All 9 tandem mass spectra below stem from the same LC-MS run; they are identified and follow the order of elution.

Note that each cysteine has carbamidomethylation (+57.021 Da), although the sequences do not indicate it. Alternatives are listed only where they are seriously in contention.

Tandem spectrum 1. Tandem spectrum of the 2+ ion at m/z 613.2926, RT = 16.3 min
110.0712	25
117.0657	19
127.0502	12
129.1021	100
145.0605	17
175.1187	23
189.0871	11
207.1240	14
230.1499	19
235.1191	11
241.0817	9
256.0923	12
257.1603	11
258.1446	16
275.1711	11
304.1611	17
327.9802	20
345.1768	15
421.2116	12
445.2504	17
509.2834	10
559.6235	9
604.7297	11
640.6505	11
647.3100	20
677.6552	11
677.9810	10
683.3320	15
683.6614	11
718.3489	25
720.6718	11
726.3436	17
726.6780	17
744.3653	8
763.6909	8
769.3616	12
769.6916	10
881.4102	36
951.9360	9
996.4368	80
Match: TKDYASDAAQR [secure, 99%]
Peak identities: y1 (175.1187) | y4 (445.2504) | y6 (647.3100) | y7 (718.3489) | y8 (881.4102) | y9 (996.4368) | b2 (230.1499) | b3 (345.1768)

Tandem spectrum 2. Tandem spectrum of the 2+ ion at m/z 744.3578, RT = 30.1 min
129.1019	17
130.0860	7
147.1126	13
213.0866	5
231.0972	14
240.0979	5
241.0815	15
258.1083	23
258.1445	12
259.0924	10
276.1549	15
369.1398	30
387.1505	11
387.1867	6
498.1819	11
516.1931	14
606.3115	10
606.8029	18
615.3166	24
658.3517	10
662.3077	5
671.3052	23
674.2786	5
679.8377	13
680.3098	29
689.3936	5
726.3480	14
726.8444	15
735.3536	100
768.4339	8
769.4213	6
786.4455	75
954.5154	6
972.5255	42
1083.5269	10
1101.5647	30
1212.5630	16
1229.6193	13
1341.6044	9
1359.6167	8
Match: EEQEWPRKEEK [secure, 99%]
Peak identities: y1 (147.1126) | y2 (276.1549) | y5 (689.3936) | y6 (786.4455) | y7 (972.5255) | y8 (1101.5647) | y9 (1229.6193) | y9^2+ (615.3166) | y10^2+ (679.8377) | b2 (259.0924) | b3 (387.1505) | b4 (516.1931) | b8 (1083.5269) | b9 (1212.5630) | b10 (1341.6044) | b10^2+ (671.3052) | y1-H2O (129.1019) | y1-NH3 (130.0860) | y2-H2O (258.1445) | y3-H2O (387.1867) | y6-H2O (768.4339) | y6-NH3 (769.4213) | y7-H2O (954.5154) | y9-H2O^2+ (606.3115) | y9-NH3^2+ (606.8029) | b2-H2O (241.0815) | b3-H2O (369.1398) | b4-H2O (498.1819) | a2 (231.0972) | parent-H2O^2+ (735.3536) | internal EQ-H2O (240.0979) | internal EQ (258.1083)

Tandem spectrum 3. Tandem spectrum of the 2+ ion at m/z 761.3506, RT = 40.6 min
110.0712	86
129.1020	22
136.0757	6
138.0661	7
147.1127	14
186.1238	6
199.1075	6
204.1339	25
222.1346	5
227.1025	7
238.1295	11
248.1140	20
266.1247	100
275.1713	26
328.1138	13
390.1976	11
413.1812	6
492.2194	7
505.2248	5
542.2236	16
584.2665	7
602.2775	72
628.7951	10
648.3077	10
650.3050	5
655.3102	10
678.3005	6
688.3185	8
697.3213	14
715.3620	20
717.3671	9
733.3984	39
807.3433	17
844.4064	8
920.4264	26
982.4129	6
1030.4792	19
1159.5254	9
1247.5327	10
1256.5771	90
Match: AGHPEWELPDDAGK [secure, 99%]
Peak identities: y1 (147.1127) | y2 (204.1339) | y3 (275.1713) | y4 (390.1976) | y5 (505.2248) | y6 (602.2775) | y7 (715.3620) | y8 (844.4064) | y9 (1030.4792) | y10 (1159.5254) | y11 (1256.5771) | y11^2+ (628.7951) | y12^2+ (697.3213) | b3 (266.1247) | b5 (492.2194) | b6 (678.3005) | b7 (807.3433) | b8 (920.4264) | b11 (1247.5327) | y1-H2O (129.1020) | y2-H2O (186.1238) | y6-H2O (584.2665) | y12-H2O^2+ (688.3185) | b3-H2O (248.1140) | a3 (238.1295) | a6 (650.3050) | internal PE-CO (199.1075) | internal PE (227.1025) | internal PDD (328.1138) | internal PEW (413.1812) | internal PEWE (542.2236) | internal PEWEL (655.3102) | Imm-H (110.0712)

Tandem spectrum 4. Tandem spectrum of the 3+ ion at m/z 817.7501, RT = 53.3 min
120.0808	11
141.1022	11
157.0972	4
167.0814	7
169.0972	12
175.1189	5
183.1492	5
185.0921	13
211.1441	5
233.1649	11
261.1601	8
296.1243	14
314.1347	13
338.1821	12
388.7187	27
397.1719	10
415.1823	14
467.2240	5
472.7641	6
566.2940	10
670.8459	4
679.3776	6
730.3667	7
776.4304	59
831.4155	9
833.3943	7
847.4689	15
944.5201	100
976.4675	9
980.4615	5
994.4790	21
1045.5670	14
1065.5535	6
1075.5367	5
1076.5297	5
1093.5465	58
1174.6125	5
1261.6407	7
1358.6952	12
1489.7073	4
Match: IFFANHTYVPSETPAPLVEYR [secure, 99%]
Peak identities: y1 (175.1189) | y2 (338.1821) | y3 (467.2240) | y4 (566.2940) | y5 (679.3776) | y6 (776.4304) | y6^2+ (388.7187) | y7 (847.4689) | y8 (944.5201) | y8^2+ (472.7641) | y9 (1045.5670) | y10 (1174.6125) | y11 (1261.6407) | y12 (1358.6952) | b2 (261.1601) | b6 (730.3667) | b7 (831.4155) | b8 (994.4790) | b9 (1093.5465) | y12-H2O^2+ (670.8459) | b8-H2O (976.4675) | b9-H2O (1075.5367) | b9-NH3 (1076.5297) | b13-H2O (1489.7073) | a2 (233.1649) | a9 (1065.5535) | internal PA-CO (141.1022) | internal PS-CO (157.0972) | internal PS-H2O (167.0814) | internal PA (169.0972) | internal PL-CO (183.1492) | internal PS (185.0921) | internal PL (211.1441) | internal PSE-H2O (296.1243) | internal PSE (314.1347) | internal PSET (415.1823) | Imm-F (120.0808)

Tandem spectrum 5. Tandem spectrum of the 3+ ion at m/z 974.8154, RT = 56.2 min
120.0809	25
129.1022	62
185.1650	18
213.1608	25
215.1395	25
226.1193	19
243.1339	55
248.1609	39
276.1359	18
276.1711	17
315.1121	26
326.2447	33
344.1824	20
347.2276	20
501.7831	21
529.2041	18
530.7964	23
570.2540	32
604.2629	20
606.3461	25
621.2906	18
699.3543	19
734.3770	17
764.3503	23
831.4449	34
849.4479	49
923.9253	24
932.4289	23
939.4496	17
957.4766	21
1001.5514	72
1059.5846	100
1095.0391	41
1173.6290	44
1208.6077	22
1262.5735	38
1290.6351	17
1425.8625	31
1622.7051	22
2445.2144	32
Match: LETYNIFEHDPDFKNPIGWSTAVTK [secure, 99%]
Peak identities: y2 (248.1609) | y3 (347.2276) | y6 (606.3461) | y8 (849.4479) | y10 (1059.5846) | y11 (1173.6290) | y19^2+ (1095.0391) | y21^2+ (1208.6077) | b2 (243.1339) | b3 (344.1824) | b5 (621.2906) | b6 (734.3770) | b10 (1262.5735) | b15^2+ (932.4289) | y1-H2O (129.1022) | y8-H2O (831.4449) | b5-NH3 (604.2629) | b15-NH3^2+ (923.9253) | a2 (215.1395) | internal FK (276.1711) | internal FEHD (529.2041) | Imm-F (120.0809)

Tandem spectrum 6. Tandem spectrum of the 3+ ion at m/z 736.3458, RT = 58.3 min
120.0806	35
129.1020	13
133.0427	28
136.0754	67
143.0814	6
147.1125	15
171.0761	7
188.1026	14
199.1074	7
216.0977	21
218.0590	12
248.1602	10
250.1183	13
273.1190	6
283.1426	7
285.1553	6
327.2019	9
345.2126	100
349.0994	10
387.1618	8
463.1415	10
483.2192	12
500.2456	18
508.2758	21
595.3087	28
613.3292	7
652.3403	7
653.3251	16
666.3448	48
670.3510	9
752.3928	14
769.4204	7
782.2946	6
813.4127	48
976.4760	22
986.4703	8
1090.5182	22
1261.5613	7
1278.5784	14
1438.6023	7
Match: NTGNLLGVCGMNYFASYPTK [secure, 99%]
Peak identities: y1 (147.1125) | y2 (248.1602) | y3 (345.2126) | y4 (508.2758) | y5 (595.3087) | y6 (666.3448) | y7 (813.4127) | y8 (976.4760) | y9 (1090.5182) | y11 (1278.5784) | y12 (1438.6023) | b2 (216.0977) | b3 (273.1190) | b4 (387.1618) | b5 (500.2456) | b6 (613.3292) | b7 (670.3510) | b8 (769.4204) | b10 (986.4703) | y1-H2O (129.1020) | y3-H2O (327.2019) | y11-NH3 (1261.5613) | b5-NH3 (483.2192) | b7-H2O (652.3403) | b7-NH3 (653.3251) | b8-NH3 (752.3928) | a2 (188.1026) | internal PT (199.1074) | internal CG (218.0590) | internal GNL (285.1553) | internal CGM (349.0994) | internal CGMN (463.1415) | Imm-F (120.0806) | Imm-C(cam) (133.0427) | Imm-Y (136.0754)

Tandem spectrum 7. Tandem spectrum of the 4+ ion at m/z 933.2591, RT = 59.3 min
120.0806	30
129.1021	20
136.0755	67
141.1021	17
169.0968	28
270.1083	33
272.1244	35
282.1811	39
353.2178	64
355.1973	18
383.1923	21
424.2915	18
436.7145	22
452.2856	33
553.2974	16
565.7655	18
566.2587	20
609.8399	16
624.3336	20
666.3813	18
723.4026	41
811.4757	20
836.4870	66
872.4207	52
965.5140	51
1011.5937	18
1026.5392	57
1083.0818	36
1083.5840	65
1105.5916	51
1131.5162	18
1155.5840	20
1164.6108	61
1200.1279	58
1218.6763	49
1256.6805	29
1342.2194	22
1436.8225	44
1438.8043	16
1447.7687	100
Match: APIAVGDVIPDGILAYLDEENKPQTVSIHSLAAGKK [probable, 85%]
Peak identities: y8 (811.4757) | y10 (1011.5937) | y14 (1436.8225) | y19^2+ (1026.5392) | y20^2+ (1083.0818) | y21^2+ (1164.6108) | y22^2+ (1200.1279) | y23^2+ (1256.6805) | y27^2+ (1447.7687) | y27^3+ (965.5140) | b2 (169.0968) | b3 (282.1811) | b4 (353.2178) | b5 (452.2856) | b7 (624.3336) | b8 (723.4026) | b9 (836.4870) | b12 (1105.5916) | b13 (1218.6763) | y1-H2O (129.1021) | a2 (141.1021) | a5 (424.2915) | internal PDG (270.1083) | internal VGD (272.1244) | internal IPDG (383.1923) | internal PIAVGD (553.2974) | Imm-Y (136.0755) | y20^2+ 13C (1083.5840)

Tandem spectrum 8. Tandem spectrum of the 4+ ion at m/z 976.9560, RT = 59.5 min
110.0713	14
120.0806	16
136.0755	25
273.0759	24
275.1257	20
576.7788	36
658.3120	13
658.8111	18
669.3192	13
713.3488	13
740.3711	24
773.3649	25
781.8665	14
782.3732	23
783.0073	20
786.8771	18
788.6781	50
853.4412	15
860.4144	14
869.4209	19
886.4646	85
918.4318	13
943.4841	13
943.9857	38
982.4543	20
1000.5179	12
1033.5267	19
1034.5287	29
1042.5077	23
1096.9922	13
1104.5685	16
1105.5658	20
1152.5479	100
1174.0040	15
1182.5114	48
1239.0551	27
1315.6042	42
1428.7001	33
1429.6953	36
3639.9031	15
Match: HHNLSVLQQHCAFFDQDDNGIIYPWETYMGLR [probable, 90%]
Peak identities: y6 (740.3711) | y7 (869.4209) | y9 (1152.5479) | y9^2+ (576.7788) | y10 (1315.6042) | y10^2+ (658.3120) | y11 (1428.7001) | b2 (275.1257) | b12^2+ (713.3488) | b13^2+ (786.8771) | b14^2+ (860.4144) | b18^2+ (1096.9922) | b20^2+ (1182.5114) | b20^3+ (788.6781) | b21^2+ (1239.0551) | b23^3+ (918.4318) | b11-NH3^2+ (669.3192) | b20-NH3^2+ (1174.0040) | Imm-H (110.0713) | Imm-F (120.0806) | Imm-Y (136.0755) | y10^2+ 13C (658.8111) | y11 13C (1429.6953)

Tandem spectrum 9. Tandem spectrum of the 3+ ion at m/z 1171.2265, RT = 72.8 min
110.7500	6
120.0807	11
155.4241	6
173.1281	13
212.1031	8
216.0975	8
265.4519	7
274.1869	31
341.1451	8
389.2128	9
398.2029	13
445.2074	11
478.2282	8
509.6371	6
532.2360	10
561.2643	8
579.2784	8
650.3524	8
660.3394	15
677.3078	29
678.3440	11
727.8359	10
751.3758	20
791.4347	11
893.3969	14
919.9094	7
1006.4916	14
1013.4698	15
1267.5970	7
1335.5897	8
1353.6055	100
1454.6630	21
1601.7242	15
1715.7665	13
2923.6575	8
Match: SLSQYVLPAFESVFDLNFTPNEFDSFQDVR [probable, 90%]
Peak identities: y2 (274.1869) | y3 (389.2128) | y6 (751.3758) | y8 (1013.4698) | y11 (1353.6055) | y11^2+ (677.3078) | y12 (1454.6630) | y12^2+ (727.8359) | y13 (1601.7242) | y14 (1715.7665) | b5 (579.2784) | b6 (678.3440) | b7 (791.4347) | y11-H2O (1335.5897) | b4-H2O (398.2029) | b5-H2O (561.2643) | b6-H2O (660.3394) | a2 (173.1281) | a6 (650.3524) | internal PN (212.1031) | internal SQ (216.0975) | internal PNE (341.1451) | internal PAFE (445.2074) | internal SQYV (478.2282) | Imm-F (120.0807)

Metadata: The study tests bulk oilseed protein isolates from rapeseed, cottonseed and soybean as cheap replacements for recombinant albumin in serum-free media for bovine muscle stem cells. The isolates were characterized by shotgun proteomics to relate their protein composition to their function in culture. Sample details: organism: Glycine max; material: soybean protein isolate; extract: alkaline extraction, acid precipitation, soluble at pH 7.2, ultrafiltration 3 kDa. The digesting enzyme was trypsin. Which instrument and fragmentation? Orbitrap Exploris 480 and HCD.